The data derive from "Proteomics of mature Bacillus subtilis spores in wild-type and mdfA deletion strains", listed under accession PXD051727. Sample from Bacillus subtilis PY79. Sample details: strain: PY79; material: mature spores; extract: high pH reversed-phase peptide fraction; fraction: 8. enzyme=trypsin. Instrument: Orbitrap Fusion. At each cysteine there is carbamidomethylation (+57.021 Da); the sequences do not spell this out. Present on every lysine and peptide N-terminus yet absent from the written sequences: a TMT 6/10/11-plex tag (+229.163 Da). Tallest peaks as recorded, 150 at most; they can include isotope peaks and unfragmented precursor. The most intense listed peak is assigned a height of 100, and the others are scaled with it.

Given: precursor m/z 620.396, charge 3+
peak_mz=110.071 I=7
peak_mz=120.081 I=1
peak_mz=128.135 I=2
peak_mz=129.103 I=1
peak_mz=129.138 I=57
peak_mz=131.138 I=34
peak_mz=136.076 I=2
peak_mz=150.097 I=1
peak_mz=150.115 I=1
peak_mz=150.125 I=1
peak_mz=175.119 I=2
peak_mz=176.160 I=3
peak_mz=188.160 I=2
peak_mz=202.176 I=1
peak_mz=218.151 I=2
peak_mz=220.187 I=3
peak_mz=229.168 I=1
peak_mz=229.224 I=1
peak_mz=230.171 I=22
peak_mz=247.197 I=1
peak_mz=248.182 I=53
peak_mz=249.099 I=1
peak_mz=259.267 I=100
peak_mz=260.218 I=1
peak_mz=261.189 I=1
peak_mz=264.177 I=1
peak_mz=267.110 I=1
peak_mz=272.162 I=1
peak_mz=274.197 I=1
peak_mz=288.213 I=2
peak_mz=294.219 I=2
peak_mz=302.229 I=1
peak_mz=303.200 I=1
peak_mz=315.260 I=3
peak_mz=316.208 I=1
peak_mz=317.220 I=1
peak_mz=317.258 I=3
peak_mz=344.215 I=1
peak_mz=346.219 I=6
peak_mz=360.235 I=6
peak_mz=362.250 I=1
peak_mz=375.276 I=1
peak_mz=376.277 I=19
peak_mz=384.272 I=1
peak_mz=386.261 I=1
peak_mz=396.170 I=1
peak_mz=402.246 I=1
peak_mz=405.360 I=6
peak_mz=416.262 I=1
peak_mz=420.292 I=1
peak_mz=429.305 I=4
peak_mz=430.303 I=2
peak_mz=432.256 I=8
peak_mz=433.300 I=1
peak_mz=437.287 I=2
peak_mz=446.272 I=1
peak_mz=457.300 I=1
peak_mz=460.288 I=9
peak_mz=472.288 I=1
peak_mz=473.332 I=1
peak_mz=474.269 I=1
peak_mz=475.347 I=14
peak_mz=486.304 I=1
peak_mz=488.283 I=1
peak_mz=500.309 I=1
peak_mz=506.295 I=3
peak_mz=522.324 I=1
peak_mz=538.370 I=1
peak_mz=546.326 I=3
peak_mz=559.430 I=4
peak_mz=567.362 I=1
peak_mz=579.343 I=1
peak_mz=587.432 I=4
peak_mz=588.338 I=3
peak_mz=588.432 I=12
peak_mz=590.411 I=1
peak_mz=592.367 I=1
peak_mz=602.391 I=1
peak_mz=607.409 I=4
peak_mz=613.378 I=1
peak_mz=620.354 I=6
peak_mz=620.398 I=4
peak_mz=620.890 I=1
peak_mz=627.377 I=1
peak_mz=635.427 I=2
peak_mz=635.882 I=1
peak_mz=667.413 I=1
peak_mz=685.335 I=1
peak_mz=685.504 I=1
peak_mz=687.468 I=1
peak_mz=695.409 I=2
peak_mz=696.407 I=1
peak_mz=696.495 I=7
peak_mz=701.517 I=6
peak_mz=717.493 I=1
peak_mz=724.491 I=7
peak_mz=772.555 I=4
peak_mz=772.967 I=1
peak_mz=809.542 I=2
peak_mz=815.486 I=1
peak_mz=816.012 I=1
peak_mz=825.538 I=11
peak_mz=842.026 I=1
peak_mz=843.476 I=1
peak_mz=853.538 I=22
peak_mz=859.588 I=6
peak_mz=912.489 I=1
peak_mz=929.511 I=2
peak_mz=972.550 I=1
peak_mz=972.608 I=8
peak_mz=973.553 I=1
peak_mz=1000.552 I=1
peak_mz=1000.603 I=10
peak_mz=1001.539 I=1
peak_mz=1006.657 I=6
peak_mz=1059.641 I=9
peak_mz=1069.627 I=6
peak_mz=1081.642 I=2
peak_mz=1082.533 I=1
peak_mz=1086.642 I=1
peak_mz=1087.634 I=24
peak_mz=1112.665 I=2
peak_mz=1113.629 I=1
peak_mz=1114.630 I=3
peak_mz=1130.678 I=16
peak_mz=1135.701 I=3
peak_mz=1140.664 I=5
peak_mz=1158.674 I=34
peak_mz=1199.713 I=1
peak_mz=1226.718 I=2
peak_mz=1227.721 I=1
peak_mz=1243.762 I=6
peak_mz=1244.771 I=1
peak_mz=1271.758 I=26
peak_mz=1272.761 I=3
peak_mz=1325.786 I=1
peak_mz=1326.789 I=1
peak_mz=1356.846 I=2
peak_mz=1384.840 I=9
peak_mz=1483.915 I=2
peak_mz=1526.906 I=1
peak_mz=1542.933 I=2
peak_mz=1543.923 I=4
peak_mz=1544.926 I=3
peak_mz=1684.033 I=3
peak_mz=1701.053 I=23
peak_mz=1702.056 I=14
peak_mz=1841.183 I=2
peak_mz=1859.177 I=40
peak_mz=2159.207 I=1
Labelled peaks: 376.277 y1 +K; 475.347 y2 +V; 588.432 y3 +L; 701.517 y4 +L; 772.555 y5 +A; 859.588 y6 +S; 1006.657 y7 +F; 1135.701 y8 +E; 587.432 b1 +K; 294.219 b1^2; 724.491 b2 +H; 853.538 b3 +E; 1000.603 b4 +F; 1087.634 b5 +S; 1158.674 b6 +A; 1271.758 b7 +L; 1384.840 b8 +L; 1483.915 b9 +V; 1069.627 b5-H2O; 1140.664 b6-H2O; 627.377 b7-H2O^2; 696.495 a2; 825.538 a3; 972.608 a4; 1059.641 a5; 1130.678 a6; 1243.762 a7; 1356.846 a8; 620.398 p^3; 1859.177 p; 272.162 int(SAL); 110.071 imm H; 120.081 imm F; 230.171 tag ion; 128.135 reporter ion; 129.138 reporter ion; 131.138 reporter ion; 1244.771 a7 isotope; 1272.761 b7 isotope
Assignment: KHEFSALLVK
Chance of being right: 99%
Alternative assignments: -
Chemical formula: C79[13C]12H150N17[15N]3O20 | Cleavages seen: 9 of 9 | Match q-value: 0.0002 | Organism: Bacillus subtilis | Neutral mass: 1858.166 Da